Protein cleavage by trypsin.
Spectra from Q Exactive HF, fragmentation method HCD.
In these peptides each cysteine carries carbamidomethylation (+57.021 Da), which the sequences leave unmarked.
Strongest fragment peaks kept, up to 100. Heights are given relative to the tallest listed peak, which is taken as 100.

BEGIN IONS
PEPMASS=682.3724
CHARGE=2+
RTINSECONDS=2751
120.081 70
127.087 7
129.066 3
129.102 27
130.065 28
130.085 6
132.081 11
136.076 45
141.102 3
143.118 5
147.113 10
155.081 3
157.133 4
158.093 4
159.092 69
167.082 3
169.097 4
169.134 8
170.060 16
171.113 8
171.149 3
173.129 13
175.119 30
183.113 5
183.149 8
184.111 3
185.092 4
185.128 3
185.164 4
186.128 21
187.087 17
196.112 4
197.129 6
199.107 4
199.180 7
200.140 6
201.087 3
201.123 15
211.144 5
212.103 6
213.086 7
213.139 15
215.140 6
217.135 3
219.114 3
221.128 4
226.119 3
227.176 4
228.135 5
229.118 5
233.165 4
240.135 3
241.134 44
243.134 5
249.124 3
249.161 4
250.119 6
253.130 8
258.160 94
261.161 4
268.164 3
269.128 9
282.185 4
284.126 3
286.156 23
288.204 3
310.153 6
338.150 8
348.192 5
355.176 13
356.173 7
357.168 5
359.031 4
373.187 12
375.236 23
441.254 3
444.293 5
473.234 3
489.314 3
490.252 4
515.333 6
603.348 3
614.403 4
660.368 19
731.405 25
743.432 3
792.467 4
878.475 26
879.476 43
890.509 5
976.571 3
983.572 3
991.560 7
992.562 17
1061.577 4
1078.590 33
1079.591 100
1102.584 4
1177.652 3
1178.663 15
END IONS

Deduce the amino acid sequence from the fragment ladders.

Precursor at m/z 682.3724 and 2+, hence neutral mass 1362.730 Da.

y series, reading in from the C-terminus, initial value water plus a proton (19.018):
y1 175.119: +156.101 = R
y2 288.204: +113.085 = L/I
y3 375.236: +87.032 = S
y5 603.348: +228.112 = a gap, perhaps D + L/I, or E + V, or M + P
y6 660.368: +57.020 = G
y7 731.405: +71.037 = A
y8 878.475: +147.070 = F
y9 991.560: +113.085 = L/I
y10 1078.590: +87.030 = S
y11 1177.652: +99.062 = V
Beyond the last y ion, up to the whole peptide (MH+): 186.09 = W

b series from the N-terminal end, starting value H+ (1.007):
b2 286.156: +285.149 = a gap, perhaps E + R, or V + W
b3 373.187: +87.031 = S

Reading, N- to C-terminus: WVSLFAG{228.112}SLR (unresolved stretches are given as masses). I and L are not distinguished.

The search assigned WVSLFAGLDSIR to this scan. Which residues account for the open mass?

Gap 228.112 -> LD (228.111)
Peptide mass: 1362.730 Da (calculated).

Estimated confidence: very strong
Explained peaks: y1 = 175.119, y2 = 288.204, y3 = 375.236, y5 = 603.348, y6 = 660.368, y7 = 731.405, y8 = 878.475, y9 = 991.560, y10 = 1078.590, y11 = 1177.652, b2 = 286.156, b3 = 373.187, y1-NH3 = 158.093, y4-NH3 = 473.234, b3-H2O = 355.176, a2 = 258.160, int SLF = 348.192, imm. F = 120.081, imm. W = 159.092
Apparently also in the isolation window: FTLEALEAAPDFEVAGIVR (3+), giving b2 = 249.124, y4 = 444.293, y5 = 515.333, y6 = 614.403, y8 = 890.509, y10 = 1102.584